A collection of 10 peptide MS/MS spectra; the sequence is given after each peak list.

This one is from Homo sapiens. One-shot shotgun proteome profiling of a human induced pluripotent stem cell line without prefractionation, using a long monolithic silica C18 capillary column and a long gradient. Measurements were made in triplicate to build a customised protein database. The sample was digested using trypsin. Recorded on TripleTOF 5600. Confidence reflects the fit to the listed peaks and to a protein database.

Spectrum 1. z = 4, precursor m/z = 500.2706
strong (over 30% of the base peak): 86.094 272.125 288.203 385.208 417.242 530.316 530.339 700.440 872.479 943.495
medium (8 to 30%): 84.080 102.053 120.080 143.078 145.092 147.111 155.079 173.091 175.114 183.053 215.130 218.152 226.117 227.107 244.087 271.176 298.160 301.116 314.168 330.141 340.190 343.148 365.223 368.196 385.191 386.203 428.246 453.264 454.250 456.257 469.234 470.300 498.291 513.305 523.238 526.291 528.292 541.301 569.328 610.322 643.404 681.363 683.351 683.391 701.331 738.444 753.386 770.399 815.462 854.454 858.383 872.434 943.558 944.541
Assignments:
| m/z | ion |
|---|---|
| 86.094 | imm(L/I) |
| 102.053 | imm(E) |
| 173.091 | int. AT |
| 271.176 | y2-NH3 |
| 272.125 | b3 |
| 288.203 | y2 |
| 301.116 | int. AGDG |
| 314.168 | int. AEL |
| 385.208 | b4 |
| 386.203 | int. IANS |
| 417.242 | y3 |
| 470.300 | a5 |
| 498.291 | b5 |
| 513.305 | y4-NH3 |
| 530.339 | y4 |
| 569.328 | b6 |
| 643.404 | y5 |
| 700.440 | y6 |
| 753.386 | b8-NH3 |
| 770.399 | b8 |
| 815.462 | y7 |
| 872.479 | y8 |
Suggested sequence: AAELIANSLATAGDGLIELR, probability 0.99
Monoisotopic mass: 1997.0793 Da | Mass error: -13.0 ppm

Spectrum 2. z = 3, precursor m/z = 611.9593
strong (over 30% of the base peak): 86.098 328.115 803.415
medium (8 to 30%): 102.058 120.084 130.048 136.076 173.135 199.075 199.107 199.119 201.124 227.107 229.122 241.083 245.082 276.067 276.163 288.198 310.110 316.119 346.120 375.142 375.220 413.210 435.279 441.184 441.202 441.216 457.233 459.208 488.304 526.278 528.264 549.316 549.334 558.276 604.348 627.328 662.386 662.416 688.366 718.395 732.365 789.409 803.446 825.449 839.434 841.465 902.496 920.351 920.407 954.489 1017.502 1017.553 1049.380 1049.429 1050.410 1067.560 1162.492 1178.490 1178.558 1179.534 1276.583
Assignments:
| m/z | ion |
|---|---|
| 86.098 | imm(L/I) |
| 130.048 | b1 |
| 241.083 | b2-H2O |
| 328.115 | b3-H2O |
| 346.120 | b3 |
| 375.220 | y3 |
| 441.202 | b4-H2O |
| 459.208 | b4 |
| 488.304 | y4 |
| 558.276 | b5 |
| 732.365 | y6 |
| 803.415 | y7 |
| 902.496 | y8 |
| 1017.502 | y9 |
| 1276.583 | y11 |
Suggested sequence: (+42.01)-SESLVVC(+57.02)DVAEDLVEK, probability 0.99
Monoisotopic mass: 1832.8714 Da | Mass error: -8.3 ppm

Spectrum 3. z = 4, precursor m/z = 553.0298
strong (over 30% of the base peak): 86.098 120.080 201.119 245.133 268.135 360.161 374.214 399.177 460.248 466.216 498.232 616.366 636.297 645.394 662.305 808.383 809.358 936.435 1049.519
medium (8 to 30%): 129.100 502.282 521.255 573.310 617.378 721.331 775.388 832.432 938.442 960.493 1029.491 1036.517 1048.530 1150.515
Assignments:
| m/z | ion |
|---|---|
| 86.098 | imm(L/I) |
| 120.080 | imm(F) |
| 399.177 | b3 |
| 616.366 | y5 |
| 808.383 | b6 |
| 936.435 | b7 |
| 960.493 | y9 |
| 1049.519 | b8 |
Suggested sequence: NFHVFYQLLSGASEELLNK, probability 0.90
Monoisotopic mass: 2208.1215 Da | Mass error: -14.2 ppm

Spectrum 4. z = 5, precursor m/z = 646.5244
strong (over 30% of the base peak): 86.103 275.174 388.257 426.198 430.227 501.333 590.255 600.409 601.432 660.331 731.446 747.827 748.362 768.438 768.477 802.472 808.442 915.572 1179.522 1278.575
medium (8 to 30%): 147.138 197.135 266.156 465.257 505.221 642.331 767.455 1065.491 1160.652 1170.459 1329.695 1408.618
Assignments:
| m/z | ion |
|---|---|
| 275.174 | y3 |
| 388.257 | y4 |
| 501.333 | y5 |
| 590.255 | b10(2+) |
| 600.409 | y6 |
| 731.446 | y7 |
| 802.472 | y8 |
| 915.572 | y9 |
| 1065.491 | b9 |
| 1160.652 | y12 |
| 1179.522 | b10 |
| 1278.575 | b11 |
| 1408.618 | b12-NH3 |
Suggested sequence: ILC(+57.02)QDNPSHNVFC(+57.02)SPVSISSALAMVLLGAK, probability 0.90
Monoisotopic mass: 3227.6141 Da | Mass error: -8.8 ppm

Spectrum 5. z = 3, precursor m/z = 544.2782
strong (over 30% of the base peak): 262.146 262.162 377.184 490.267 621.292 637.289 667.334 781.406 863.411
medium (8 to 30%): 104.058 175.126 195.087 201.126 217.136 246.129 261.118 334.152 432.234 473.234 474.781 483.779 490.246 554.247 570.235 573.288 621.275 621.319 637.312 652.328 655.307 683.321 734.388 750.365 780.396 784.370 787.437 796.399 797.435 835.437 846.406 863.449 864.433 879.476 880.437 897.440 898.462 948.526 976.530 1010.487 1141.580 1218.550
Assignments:
| m/z | ion |
|---|---|
| 201.126 | a2 |
| 377.184 | y3 |
| 473.234 | y4-NH3 |
| 490.267 | y4 |
| 570.235 | b5 |
| 621.292 | y5 |
| 683.321 | b6 |
| 734.388 | y6 |
| 796.399 | b7 |
| 835.437 | y7 |
| 897.440 | b8 |
| 948.526 | y8 |
| 1141.580 | b10 |
Suggested sequence: DLM(+15.99)HGLITLMLDSR, probability 0.98
Monoisotopic mass: 1629.8218 Da | Mass error: -5.6 ppm

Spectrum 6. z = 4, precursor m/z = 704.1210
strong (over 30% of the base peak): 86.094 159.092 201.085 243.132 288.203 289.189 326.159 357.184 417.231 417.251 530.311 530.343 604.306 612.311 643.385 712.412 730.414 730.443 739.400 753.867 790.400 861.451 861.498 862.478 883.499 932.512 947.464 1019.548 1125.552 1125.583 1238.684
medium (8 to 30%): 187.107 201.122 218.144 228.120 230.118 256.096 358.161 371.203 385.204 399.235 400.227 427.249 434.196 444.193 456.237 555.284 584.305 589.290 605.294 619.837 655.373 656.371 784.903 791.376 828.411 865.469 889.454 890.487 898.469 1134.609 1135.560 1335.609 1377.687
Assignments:
| m/z | ion |
|---|---|
| 86.094 | imm(L/I) |
| 201.122 | y2-NH3 |
| 218.144 | y2 |
| 289.189 | y3 |
| 385.204 | b7(2+) |
| 399.235 | y4-H2O |
| 400.227 | y4-NH3 |
| 417.251 | y4 |
| 619.837 | b12(2+) |
| 655.373 | b6 |
| 730.443 | y7 |
| 861.498 | y8 |
| 865.469 | b8-NH3 |
| 889.454 | b18-NH3(2+) |
| 932.512 | y9 |
| 1019.548 | y10 |
| 1125.583 | b11 |
| 1135.560 | y23-NH3(2+) |
| 1238.684 | b12 |
| 1377.687 | y14 |
Suggested sequence: VKAEVQNLGGELVVSGVDSAMSLIQAAK, probability 0.90
Monoisotopic mass: 2812.5004 Da | Mass error: -16.2 ppm

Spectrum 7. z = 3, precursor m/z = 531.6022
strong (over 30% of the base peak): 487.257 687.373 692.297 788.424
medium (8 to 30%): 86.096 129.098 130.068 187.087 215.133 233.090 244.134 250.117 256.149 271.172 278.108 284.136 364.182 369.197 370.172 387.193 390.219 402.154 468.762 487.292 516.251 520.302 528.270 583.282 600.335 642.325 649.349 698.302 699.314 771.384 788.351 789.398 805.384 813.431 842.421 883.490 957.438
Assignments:
| m/z | ion |
|---|---|
| 86.096 | imm(L/I) |
| 244.134 | y4(2+) |
| 250.117 | a2 |
| 278.108 | b2 |
| 284.136 | int. PW |
| 390.219 | y3 |
| 487.257 | y4 |
| 600.335 | y5 |
| 649.349 | y11-H2O(2+) |
| 687.373 | y6 |
| 692.297 | b5 |
| 771.384 | y7-NH3 |
| 788.351 | b6-NH3 |
| 788.424 | y7 |
| 805.384 | b6 |
| 883.490 | y8-H2O |
Suggested sequence: NYLDWLTSIPWGK, probability 0.90
Monoisotopic mass: 1591.8035 Da | Mass error: -11.7 ppm

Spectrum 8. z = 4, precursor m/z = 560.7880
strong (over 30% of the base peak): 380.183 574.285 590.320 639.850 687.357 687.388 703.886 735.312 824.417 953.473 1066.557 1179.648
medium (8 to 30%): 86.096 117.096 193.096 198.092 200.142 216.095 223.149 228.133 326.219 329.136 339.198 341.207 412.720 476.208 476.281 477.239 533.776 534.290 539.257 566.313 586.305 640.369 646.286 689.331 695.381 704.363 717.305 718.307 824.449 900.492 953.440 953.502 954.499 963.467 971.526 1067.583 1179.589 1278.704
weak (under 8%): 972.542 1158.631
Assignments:
| m/z | ion |
|---|---|
| 86.096 | imm(L/I) |
| 216.095 | int. NT |
| 228.133 | int. VQ |
| 412.720 | y7(2+) |
| 476.208 | b4 |
| 477.239 | y8(2+) |
| 533.776 | y9(2+) |
| 574.285 | y5 |
| 590.320 | y10(2+) |
| 639.850 | y11(2+) |
| 646.286 | b6-H2O |
| 687.388 | y6 |
| 695.381 | y12-NH3(2+) |
| 703.886 | y12(2+) |
| 717.305 | b7-H2O |
| 718.307 | b7-NH3 |
| 735.312 | b7 |
| 824.449 | y7 |
| 953.473 | y8 |
| 1066.557 | y9 |
| 1179.648 | y10 |
| 1278.704 | y11 |
Suggested sequence: FDVNTSAVQVLIEHIGNLDR, probability 0.90
Monoisotopic mass: 2239.1597 Da | Mass error: -16.4 ppm

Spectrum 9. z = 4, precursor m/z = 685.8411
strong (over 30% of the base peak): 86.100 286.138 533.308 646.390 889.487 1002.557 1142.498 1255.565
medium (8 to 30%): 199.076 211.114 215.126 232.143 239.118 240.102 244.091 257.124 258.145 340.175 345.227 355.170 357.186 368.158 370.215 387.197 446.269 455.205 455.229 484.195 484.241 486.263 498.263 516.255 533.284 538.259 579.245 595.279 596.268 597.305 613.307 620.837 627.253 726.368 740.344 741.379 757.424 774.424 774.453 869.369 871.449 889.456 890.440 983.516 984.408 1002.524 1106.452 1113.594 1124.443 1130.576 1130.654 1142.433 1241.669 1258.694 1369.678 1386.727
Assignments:
| m/z | ion |
|---|---|
| 215.126 | y4-NH3(2+) |
| 232.143 | y2 |
| 244.091 | int. DQ |
| 257.124 | int. QQ |
| 258.145 | a3 |
| 286.138 | b3 |
| 345.227 | y3 |
| 446.269 | y4 |
| 533.308 | y5 |
| 620.837 | y11-H2O(2+) |
| 627.253 | b6 |
| 646.390 | y6 |
| 740.344 | b7 |
| 757.424 | y7-NH3 |
| 774.453 | y7 |
| 871.449 | y8-H2O |
| 889.487 | y8 |
| 984.408 | b9 |
| 1002.557 | y9 |
| 1113.594 | y10-NH3 |
| 1142.498 | b11 |
| 1241.669 | y11-NH3 |
| 1255.565 | b12 |
| 1258.694 | y11 |
| 1386.727 | y12 |
Suggested sequence: DGLEDPLEDTGLVQQQLDQLSTIGR, probability 0.99
Monoisotopic mass: 2739.3563 Da | Mass error: -7.7 ppm

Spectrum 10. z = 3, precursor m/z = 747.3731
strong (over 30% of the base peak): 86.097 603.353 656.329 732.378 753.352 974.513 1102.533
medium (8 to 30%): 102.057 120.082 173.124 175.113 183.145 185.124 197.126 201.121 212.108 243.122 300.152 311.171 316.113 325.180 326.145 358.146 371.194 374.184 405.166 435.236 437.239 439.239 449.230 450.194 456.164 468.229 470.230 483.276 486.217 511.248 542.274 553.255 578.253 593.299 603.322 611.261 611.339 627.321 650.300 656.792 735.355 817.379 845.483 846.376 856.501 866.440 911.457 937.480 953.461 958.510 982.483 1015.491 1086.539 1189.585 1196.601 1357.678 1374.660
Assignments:
| m/z | ion |
|---|---|
| 86.097 | imm(L/I) |
| 185.124 | b2 |
| 300.152 | b3 |
| 316.113 | int. ADE |
| 542.274 | b5 |
| 603.353 | y5 |
| 656.329 | b6 |
| 732.378 | y6 |
| 735.355 | b7-H2O |
| 845.483 | y7 |
| 866.440 | b8 |
| 974.513 | y8 |
| 1189.585 | y10 |
| 1357.678 | y12-NH3 |
| 1374.660 | y12 |
Suggested sequence: LADELNPLNASQEIELSLDR, probability 0.90
Monoisotopic mass: 2239.1332 Da | Mass error: -15.9 ppm